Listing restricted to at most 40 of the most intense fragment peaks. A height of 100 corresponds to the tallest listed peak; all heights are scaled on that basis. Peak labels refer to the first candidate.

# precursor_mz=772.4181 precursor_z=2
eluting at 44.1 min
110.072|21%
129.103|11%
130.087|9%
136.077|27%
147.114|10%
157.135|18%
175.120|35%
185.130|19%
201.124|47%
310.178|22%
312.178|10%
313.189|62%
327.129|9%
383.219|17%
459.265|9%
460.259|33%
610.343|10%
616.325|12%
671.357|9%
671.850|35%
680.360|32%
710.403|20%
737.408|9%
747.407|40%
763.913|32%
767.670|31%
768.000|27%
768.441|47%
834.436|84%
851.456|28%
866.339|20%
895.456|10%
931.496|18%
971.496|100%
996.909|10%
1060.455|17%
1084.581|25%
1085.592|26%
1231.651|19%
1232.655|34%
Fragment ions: 110.072 = imm H; 157.135 = a2; 175.120 = y1; 185.130 = b2; 312.178 = y2; 313.189 = b3; 383.219 = y3; 460.259 = b4; 610.343 = y5; 616.325 = y10++; 671.357 = y11-H2O++; 671.850 = y11-NH3++; 680.360 = y11++; 710.403 = b6; 747.407 = y6; 763.913 = prec-NH3++; 834.436 = y7; 971.496 = y8; 1084.581 = y9; 1085.592 = y9 M+1; 1231.651 = y10; 1232.655 = b11
Top hit: AIQFLHSHNIAHR [confident]
PTMs: none; Molecular formula: C69H106N24O17; Monoisotopic mass: 1542.8168 Da; Cleavages seen: 10 of 12; From protein: MAP kinase-activated protein kinase 3 (MAPKAPK3, Q16644); Position in protein: 153-165; Organism: Homo sapiens; Precursor neutral mass: 1542.822 Da; Residues whose order the peaks leave open: A1-I2, N9-I10

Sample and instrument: organism=Homo sapiens. The experiment used HCD for fragmentation.